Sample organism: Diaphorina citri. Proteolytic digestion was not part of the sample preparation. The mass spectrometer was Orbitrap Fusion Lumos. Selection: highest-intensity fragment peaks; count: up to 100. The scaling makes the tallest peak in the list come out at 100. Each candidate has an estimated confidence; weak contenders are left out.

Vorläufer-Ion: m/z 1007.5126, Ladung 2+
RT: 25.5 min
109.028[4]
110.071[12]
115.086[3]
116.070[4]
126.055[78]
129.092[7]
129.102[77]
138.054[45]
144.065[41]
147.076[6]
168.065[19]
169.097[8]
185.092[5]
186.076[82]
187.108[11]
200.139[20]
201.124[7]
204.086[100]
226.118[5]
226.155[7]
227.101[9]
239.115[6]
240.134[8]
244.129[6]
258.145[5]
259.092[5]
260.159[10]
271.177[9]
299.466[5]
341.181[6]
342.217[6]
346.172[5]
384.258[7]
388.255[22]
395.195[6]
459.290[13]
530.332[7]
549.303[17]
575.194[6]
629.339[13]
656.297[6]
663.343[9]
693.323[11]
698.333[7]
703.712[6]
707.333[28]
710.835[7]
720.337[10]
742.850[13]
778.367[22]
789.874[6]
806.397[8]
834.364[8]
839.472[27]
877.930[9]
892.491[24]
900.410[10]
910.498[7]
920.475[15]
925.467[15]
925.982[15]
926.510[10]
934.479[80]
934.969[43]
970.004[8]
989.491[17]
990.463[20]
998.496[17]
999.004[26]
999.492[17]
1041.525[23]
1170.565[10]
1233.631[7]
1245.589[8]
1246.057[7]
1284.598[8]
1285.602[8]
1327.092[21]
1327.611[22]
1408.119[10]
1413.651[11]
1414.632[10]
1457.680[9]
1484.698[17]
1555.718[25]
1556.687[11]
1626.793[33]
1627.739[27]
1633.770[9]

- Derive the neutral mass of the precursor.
  In daltons, 2013.011, from (m/z − 1.00728) × 2.

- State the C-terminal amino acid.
  Glutamine (Q)

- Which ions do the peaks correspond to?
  {"y1": 147.076, "y2": 260.159, "y3": 388.255, "y4": 459.290, "y5": 530.332, "b2": 187.108, "b3": 258.145, "b6": 629.339, "b8": 839.472, "b9": 926.510, "b10": 1041.525, "b11": 1170.565, "b12": 1284.598, "b13": 1413.651, "b13^2+": 707.333, "b14": 1484.698, "b14^2+": 742.850, "b15": 1555.718, "b15^2+": 778.367, "b16": 1626.793, "b17^2+": 877.930, "b18^2+": 934.479, "b2-18": 169.097, "b3-18": 240.134, "b4-18": 341.181, "b13-18^2+": 698.333, "b18-18^2+": 925.467, "b18-17^2+": 925.982, "precursor-18^2+": 998.496, "precursor-17^2+": 999.004, "int(AAK)": 271.177, "int(AAKI)": 384.258, "b12 M+1": 1285.602}

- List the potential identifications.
  VSATRNPISDENEAAAKIQ
Confidence in the match: near certain